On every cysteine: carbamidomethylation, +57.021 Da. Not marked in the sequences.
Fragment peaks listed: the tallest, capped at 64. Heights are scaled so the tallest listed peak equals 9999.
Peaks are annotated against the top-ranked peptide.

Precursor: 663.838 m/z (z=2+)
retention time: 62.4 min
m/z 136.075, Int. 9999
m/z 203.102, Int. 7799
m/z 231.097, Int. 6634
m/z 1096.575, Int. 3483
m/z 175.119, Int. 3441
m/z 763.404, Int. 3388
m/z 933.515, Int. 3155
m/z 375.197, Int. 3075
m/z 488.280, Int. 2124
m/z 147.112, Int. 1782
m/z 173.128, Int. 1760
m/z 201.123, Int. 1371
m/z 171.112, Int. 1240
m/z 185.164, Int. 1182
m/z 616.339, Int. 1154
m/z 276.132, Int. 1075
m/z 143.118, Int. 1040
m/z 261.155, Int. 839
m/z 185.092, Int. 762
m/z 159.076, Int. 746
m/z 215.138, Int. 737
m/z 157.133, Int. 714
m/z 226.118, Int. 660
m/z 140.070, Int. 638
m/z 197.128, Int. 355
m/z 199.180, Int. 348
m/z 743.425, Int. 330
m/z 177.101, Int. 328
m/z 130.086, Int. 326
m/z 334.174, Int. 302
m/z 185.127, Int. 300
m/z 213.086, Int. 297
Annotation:
130.086 y1-17
136.075 imm(Y)
143.118 internal-GL-28
147.112 y1
171.112 internal-GL
203.102 a2
213.086 b2-18
231.097 b2
261.155 y2
276.132 internal-FQ
334.174 internal-YGL
375.197 y3
488.280 y4
616.339 y5
763.404 y6
933.515 y8
1096.575 y9
Possible identities: {"TEYGLFQINNK": "99%"}
Elemental formula: C60H91N15O19
Calculated monoisotopic mass: 1325.6616 Da
Matched intensity: 78%
Bonds covered: 8 of 10
Measured neutral mass: 1325.661 Da
Residues whose order the peaks leave open: T1-E2, G4-L5

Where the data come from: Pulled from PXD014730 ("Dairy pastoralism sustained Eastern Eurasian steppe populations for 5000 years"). The sample: organism: Homo sapiens (ancient); material: dental calculus; extract: demineralized, SP3 protein extraction. The sample was digested using trypsin. Measured on Q Exactive.